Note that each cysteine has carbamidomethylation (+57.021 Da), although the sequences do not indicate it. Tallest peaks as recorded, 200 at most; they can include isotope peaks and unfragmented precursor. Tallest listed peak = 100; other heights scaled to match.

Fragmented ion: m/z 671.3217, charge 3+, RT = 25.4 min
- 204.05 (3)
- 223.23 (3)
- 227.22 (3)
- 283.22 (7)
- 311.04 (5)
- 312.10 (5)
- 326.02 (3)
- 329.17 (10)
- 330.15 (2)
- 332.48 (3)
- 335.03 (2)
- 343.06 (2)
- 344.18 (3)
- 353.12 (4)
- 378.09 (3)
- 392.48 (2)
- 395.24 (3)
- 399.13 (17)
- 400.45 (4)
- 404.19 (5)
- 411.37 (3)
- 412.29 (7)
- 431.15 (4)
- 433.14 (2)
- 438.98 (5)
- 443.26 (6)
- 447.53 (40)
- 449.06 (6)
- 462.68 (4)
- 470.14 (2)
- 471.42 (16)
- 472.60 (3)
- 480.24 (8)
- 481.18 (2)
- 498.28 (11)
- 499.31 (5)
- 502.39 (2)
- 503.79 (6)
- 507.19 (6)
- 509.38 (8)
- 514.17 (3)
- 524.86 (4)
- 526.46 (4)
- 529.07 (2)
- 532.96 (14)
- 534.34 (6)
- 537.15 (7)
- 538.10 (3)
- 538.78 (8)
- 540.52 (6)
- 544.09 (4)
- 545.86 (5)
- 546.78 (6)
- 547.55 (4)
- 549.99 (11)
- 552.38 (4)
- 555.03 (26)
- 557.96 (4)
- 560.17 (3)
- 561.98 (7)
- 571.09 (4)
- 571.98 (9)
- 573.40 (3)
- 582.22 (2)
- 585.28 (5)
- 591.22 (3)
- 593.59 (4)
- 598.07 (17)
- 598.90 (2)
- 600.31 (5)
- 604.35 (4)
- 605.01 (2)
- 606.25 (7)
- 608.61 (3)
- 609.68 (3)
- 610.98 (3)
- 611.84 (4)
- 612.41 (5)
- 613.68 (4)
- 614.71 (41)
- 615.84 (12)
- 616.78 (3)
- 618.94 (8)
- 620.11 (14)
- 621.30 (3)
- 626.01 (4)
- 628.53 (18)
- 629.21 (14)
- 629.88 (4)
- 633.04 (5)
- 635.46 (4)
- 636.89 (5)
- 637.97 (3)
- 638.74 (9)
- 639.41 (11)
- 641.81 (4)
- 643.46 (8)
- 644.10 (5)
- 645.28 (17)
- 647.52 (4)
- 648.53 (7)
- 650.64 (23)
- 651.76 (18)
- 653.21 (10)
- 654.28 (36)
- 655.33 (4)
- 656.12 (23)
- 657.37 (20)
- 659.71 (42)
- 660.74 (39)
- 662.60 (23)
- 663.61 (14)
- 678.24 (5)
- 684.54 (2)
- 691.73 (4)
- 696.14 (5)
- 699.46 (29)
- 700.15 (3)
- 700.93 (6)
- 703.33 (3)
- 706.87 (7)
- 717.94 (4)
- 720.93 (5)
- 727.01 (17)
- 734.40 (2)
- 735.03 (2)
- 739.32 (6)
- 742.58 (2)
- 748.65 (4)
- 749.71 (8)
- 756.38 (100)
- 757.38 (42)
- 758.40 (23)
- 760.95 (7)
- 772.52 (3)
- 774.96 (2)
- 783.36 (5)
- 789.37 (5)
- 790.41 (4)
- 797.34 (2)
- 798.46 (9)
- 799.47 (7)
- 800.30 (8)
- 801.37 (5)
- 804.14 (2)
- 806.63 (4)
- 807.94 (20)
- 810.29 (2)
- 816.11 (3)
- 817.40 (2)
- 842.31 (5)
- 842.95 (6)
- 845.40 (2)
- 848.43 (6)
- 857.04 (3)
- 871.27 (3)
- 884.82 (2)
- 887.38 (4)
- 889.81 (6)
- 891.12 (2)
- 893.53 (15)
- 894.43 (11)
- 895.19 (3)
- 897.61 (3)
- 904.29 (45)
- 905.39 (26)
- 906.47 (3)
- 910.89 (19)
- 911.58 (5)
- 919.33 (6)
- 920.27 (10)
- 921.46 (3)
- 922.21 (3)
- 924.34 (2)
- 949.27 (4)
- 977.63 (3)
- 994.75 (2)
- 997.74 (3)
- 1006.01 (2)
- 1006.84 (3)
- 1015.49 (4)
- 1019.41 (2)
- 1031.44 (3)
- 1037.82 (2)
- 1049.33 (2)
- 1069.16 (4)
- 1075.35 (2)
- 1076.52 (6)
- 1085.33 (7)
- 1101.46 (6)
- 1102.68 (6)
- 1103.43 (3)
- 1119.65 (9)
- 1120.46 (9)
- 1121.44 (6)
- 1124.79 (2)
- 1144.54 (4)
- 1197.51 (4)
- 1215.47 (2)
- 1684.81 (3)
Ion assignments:
756.38: y7
904.29: b7
757.38: y7 M+1
447.53: y8++
699.46: y6
555.03: y10++
905.39: b7 M+1
657.37: b11++
910.89: b16-NH3++ or b16-H2O++
399.13: y3
893.53: y8
629.21: b10++
498.28: y4
894.43: y8 M+1
798.46: b14-H2O++
1119.65: b9
480.24: y4-H2O
538.78: b14+++
585.28: y5
312.10: y2
789.37: b6
499.31: y4 M+1
604.35: b4
Possible identities:
1) WNFRGQDNTHGNSVSHR, very strong
Mods: none | Elemental formula: C84H122N32O27 | Theoretical neutral mass: 2010.9157 Da | Intensity explained: 30%

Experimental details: Recorded for this sample: organism: Azotobacter chroococcum; strain: NCIMB 8003; material: cells. Peptides were produced with trypsin as the protease. Instrument: Orbitrap Fusion, CID. The fragment scans are low resolution (about ±0.5 m/z).